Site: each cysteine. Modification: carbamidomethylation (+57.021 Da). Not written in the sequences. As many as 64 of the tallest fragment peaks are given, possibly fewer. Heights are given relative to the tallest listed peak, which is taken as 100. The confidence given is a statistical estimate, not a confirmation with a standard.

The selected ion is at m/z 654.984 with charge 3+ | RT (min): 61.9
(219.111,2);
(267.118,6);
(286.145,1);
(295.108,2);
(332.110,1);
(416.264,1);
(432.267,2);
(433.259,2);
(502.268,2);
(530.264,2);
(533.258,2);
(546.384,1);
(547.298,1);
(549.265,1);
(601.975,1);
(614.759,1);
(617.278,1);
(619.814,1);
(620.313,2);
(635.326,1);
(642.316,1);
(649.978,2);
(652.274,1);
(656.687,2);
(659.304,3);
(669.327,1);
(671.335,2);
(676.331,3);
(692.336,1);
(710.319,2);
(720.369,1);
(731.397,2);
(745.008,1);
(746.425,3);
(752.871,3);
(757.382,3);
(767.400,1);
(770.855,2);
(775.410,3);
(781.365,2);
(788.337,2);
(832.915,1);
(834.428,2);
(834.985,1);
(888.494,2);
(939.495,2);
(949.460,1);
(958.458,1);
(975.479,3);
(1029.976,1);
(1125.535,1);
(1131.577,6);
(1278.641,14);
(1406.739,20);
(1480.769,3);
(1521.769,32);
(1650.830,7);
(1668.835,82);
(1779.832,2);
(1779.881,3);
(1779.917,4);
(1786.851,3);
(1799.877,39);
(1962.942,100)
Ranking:
  YMFDKFNEIVEDTRR	confident, 99%
PTMs: none
Elemental formula: C87H131N23O27S
Explained intensity: 80%
Bonds covered: 11 of 14
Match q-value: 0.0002
Order not shown by the fragments: N7-E8, T13-R15
Peak assignments: y(3) at 432.267, y(4) at 547.298, y(5) at 676.331, y(6) at 775.410, y(7) at 888.494, y(9) at 1131.577, y(10) at 1278.641, y(11) at 1406.739, y(12) at 1521.769, y(13) at 1668.835, y(14) at 1799.877, b(2) at 295.108, y(4)-NH3 at 530.264, y(5)-NH3 at 659.304, y(12)-NH3²⁺ at 752.871, y(13)-H2O at 1650.830, a(2) at 267.118, parent at 1962.942

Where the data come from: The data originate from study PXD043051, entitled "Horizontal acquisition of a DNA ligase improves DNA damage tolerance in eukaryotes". Source organism: Adineta vaga. Recorded for this sample: material: whole animal soluble protein extract. Enzymatic digestion was performed using trypsin. Note that the instrument was timsTOF Pro.